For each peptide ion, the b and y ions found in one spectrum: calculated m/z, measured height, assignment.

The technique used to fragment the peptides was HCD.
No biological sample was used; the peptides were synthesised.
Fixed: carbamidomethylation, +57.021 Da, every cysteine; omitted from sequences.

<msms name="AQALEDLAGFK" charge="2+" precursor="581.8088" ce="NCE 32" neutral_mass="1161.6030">
<mass>963.515 200.103 271.140 892.477 779.393 351.203 422.240 650.351 535.324 147.113 294.181 384.224 268.166 446.742 390.200 513.267 628.294</mass>
<intensity>1.000 0.987 0.470 0.405 0.386 0.328 0.223 0.194 0.171 0.170 0.097 0.027 0.019 0.011 0.009 0.008 0.007</intensity>
<assignment>"y9" "b2" "b3" "y8" "y7" "y3" "y4" "y6" "y5" "y1" "y2" "b4" "y5 2+" "y8 2+" "y7 2+" "b5" "b6"</assignment>
</msms>

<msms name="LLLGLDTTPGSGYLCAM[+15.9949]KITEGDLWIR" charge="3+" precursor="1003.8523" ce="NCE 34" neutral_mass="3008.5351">
<mass>227.175 587.366 1092.035 989.505 397.281 1102.589 175.119 759.415 1061.550 1230.684 888.457 474.282 288.203 340.259 1142.559 1608.787 861.439 1448.733 1448.757 971.482 1043.508 625.392 1014.998 1377.719 1250.596 804.897 510.365 702.393 1193.083 1361.677 726.440 615.846</mass>
<intensity>1.000 0.470 0.386 0.359 0.353 0.266 0.234 0.214 0.161 0.150 0.113 0.103 0.096 0.085 0.080 0.063 0.052 0.049 0.049 0.049 0.040 0.039 0.038 0.035 0.035 0.034 0.031 0.030 0.029 0.026 0.023 0.017</intensity>
<assignment>"b2" "y4" "y19 2+" "y8" "b4" "y9" "y1" "y6" "b20 2+" "y10" "y7" "y3" "y2" "b3" "y20 2+" "y13" "y14 2+" "y26 2+" "y12" "y16 2+" "y18 2+" "b6" "y17 2+" "y11" "y22 2+" "y13 2+" "b5" "y5" "y21 2+" "b25 2+" "b7" "y10 2+"</assignment>
</msms>

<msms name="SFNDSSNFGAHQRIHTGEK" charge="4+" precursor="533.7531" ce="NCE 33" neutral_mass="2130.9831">
<mass>617.326 690.860 834.914 791.398 747.882 235.108 553.297 147.113 434.225 892.427 588.815 484.767 333.177 527.934 571.283 595.287 556.945 684.367 968.527 460.909 633.302 411.886 498.924 1233.645</mass>
<intensity>1.000 0.836 0.642 0.545 0.527 0.343 0.278 0.251 0.251 0.193 0.191 0.126 0.124 0.116 0.106 0.094 0.084 0.070 0.067 0.035 0.031 0.027 0.026 0.025</intensity>
<assignment>"y11 2+" "y12 2+" "y15 2+" "y14 2+" "y13 2+" "b2" "y9 2+" "y1" "y4" "y16 2+" "y10 2+" "y8 2+" "y3" "y14 3+" "y5" "y16 3+" "y15 3+" "y6" "y8" "y12 3+" "y17 3+" "y11 3+" "y13 3+" "y11"</assignment>
</msms>

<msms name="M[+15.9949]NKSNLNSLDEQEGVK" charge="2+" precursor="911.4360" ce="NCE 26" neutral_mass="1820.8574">
<mass>689.346 1118.532 780.897 1432.691 1004.490 303.203 804.373 1133.526 262.086 1345.659 788.849 390.181 1018.499 704.340 560.304</mass>
<intensity>1.000 0.869 0.699 0.663 0.619 0.393 0.373 0.362 0.354 0.286 0.275 0.240 0.223 0.215 0.205</intensity>
<assignment>"y6" "y10" "y14 2+" "y13" "y9" "y3" "y7" "b10" "b2" "y12" "b14 2+" "b3" "b9" "b6" "y5"</assignment>
</msms>

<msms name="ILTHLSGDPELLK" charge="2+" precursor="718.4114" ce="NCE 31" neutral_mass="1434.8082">
<mass>599.376 858.457 837.446 554.803 605.327 971.541 578.366 465.282 1063.542 260.197 147.113 1176.626 227.175 771.425 1108.600 1209.647 373.281 661.869 532.275 665.398 1289.710 588.817 328.223 714.403 502.324 722.420 934.499 467.753</mass>
<intensity>1.000 0.576 0.557 0.452 0.445 0.431 0.262 0.249 0.249 0.203 0.194 0.146 0.129 0.128 0.124 0.124 0.119 0.104 0.073 0.071 0.069 0.038 0.036 0.023 0.021 0.010 0.007 0.007</intensity>
<assignment>"y5" "y8" "b8" "y10 2+" "y11 2+" "y9" "b5" "b4" "b10" "y2" "y1" "b11" "b2" "y7" "y10" "y11" "y3" "y12 2+" "b10 2+" "b6" "b12" "b11 2+" "b3" "y6" "y4" "b7" "b9" "b9 2+"</assignment>
</msms>

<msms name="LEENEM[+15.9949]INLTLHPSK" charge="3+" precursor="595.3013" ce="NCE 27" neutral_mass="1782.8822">
<mass>771.385 243.134 331.198 835.906 682.388 909.515 795.472 706.864 468.257 581.341 1022.599 649.842 585.321 615.262 455.261 989.424 147.113 875.382 372.177 1169.635 234.145 511.803 486.219 398.240 1102.509 341.698 234.632</mass>
<intensity>1.000 0.659 0.654 0.560 0.523 0.436 0.276 0.270 0.212 0.168 0.116 0.113 0.109 0.100 0.097 0.083 0.062 0.060 0.053 0.051 0.048 0.044 0.043 0.023 0.017 0.012 0.011</intensity>
<assignment>"y13 2+" "b2" "y3" "y14 2+" "y6" "y8" "y7" "y12 2+" "y4" "y5" "y9" "y11 2+" "y10 2+" "b5" "y8 2+" "b8" "y1" "b7" "b3" "y10" "y2" "y9 2+" "b4" "y7 2+" "b9" "y6 2+" "y4 2+"</assignment>
</msms>

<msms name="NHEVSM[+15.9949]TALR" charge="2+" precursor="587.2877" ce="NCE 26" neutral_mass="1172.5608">
<mass>252.109 922.466 530.266 793.424 381.152 694.355 480.220 175.119 460.288 607.323 567.252 288.203 999.456 359.240 886.372 714.288 815.335 408.171 500.232</mass>
<intensity>1.000 0.715 0.479 0.449 0.438 0.359 0.211 0.099 0.046 0.045 0.031 0.029 0.025 0.025 0.023 0.010 0.007 0.004 0.003</intensity>
<assignment>"b2" "y8" "y9 2+" "y7" "b3" "y6" "b4" "y1" "y4" "y5" "b5" "y2" "b9" "y3" "b8" "b6" "b7" "b7 2+" "b9 2+"</assignment>
</msms>

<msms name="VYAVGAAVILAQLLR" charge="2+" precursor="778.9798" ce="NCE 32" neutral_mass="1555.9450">
<mass>1124.715 334.176 263.139 996.656 826.551 925.619 600.383 713.467 1223.783 1294.821</mass>
<intensity>1.000 0.563 0.517 0.515 0.498 0.261 0.218 0.201 0.200 0.157</intensity>
<assignment>"y11" "b3" "b2" "y9" "y7" "y8" "y5" "y6" "y12" "y13"</assignment>
</msms>

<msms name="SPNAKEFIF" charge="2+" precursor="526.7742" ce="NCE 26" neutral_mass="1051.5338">
<mass>166.086 887.462 774.378 483.258 868.456 444.235 279.170 387.693 185.092 754.413 683.376 370.172 627.310 498.267 434.732 299.135 426.239 965.509</mass>
<intensity>1.000 0.856 0.835 0.526 0.327 0.235 0.226 0.181 0.175 0.140 0.124 0.092 0.071 0.070 0.025 0.025 0.014 0.011</intensity>
<assignment>"y1" "b8" "b7" "y8 2+" "y7" "b8 2+" "y2" "b7 2+" "b2" "y6" "y5" "b4" "b6" "b5" "y7 2+" "b3" "y3" "y8"</assignment>
</msms>

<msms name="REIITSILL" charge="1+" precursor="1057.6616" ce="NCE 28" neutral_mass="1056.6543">
<mass>926.567 813.483 700.399 512.319 613.367 286.151 399.235</mass>
<intensity>1.000 0.325 0.204 0.150 0.135 0.127 0.115</intensity>
<assignment>"b8" "b7" "b6" "b4" "b5" "b2" "b3"</assignment>
</msms>

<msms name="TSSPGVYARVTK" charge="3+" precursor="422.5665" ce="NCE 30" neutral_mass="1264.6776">
<mass>495.790 539.306 737.430 447.264 189.087 582.822 893.520 147.113 574.367 836.499 369.219 418.753 248.160 503.330 990.573</mass>
<intensity>1.000 0.444 0.221 0.162 0.148 0.130 0.126 0.083 0.083 0.047 0.041 0.040 0.027 0.016 0.013</intensity>
<assignment>"y9 2+" "y10 2+" "y6" "y8 2+" "b2" "y11 2+" "y8" "y1" "y5" "y7" "y6 2+" "y7 2+" "y2" "y4" "y9"</assignment>
</msms>